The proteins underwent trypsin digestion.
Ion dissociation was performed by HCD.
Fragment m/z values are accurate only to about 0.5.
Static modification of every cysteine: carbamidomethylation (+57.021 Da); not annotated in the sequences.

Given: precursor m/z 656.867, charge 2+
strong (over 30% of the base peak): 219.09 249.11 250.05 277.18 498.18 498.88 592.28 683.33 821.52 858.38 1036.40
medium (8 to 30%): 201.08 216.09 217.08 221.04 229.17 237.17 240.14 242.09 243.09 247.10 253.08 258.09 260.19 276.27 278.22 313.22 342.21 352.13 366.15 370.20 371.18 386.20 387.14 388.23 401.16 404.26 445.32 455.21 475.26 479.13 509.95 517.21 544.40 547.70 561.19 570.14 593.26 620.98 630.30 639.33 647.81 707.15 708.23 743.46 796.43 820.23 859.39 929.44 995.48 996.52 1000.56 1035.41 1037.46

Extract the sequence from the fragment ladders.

A precursor at m/z 656.867 with charge 2+ means a neutral mass of 1311.719 Da.

y series read C-terminus first; origin at water plus a proton (19.018):
y2 276.27: +257.25 = a gap, perhaps A + W, or C(+57.02) + P, or E + K/Q, or R + T
y3 404.26: +127.99 = K/Q
y4 517.21: +112.95 = L/I
y5 630.30: +113.09 = L/I
y6 743.46: +113.16 = L/I
y7 858.38: +114.92 = D
y8 995.48: +137.10 = H
From the final y ion to the whole peptide (MH+): 317.25 = a gap, perhaps M + W

Here is the b series, read from the N-terminus and starting from a proton (1.007):
b2 219.09: +218.08 = a gap, perhaps A + F, or A + M(+15.99), or M + S
b4 455.21: +236.12 = a gap, perhaps H + V
b5 570.14: +114.93 = D
b6 683.33: +113.19 = L/I
b7 796.43: +113.10 = L/I

The complement of y 995.48 lies 99.16 from b 219.09: V

So far the sequence reads <gap 218.08>VHDLLL(K/Q)<gap 257.25>, with masses in place of the unread parts. Each L may be isoleucine.

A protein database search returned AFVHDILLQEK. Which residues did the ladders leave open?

218.08: AF, 218.106 by calculation
257.25: EK, 257.138 by calculation
Its calculated mass is 1311.719 Da, and the precursor gives 1311.719.

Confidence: very high, 99%
Ions assigned: 276.27 -> y2, 404.26 -> y3, 517.21 -> y4, 630.30 -> y5, 743.46 -> y6, 858.38 -> y7, 995.48 -> y8, 498.18 -> y8++, 219.09 -> b2, 455.21 -> b4, 570.14 -> b5, 683.33 -> b6, 796.43 -> b7, 258.09 -> y2-H2O, 386.20 -> y3-H2O, 387.14 -> y3-NH3, 201.08 -> b2-H2O, 647.81 -> precursor-H2O++, 859.39 -> y7 isotope, 996.52 -> y8 isotope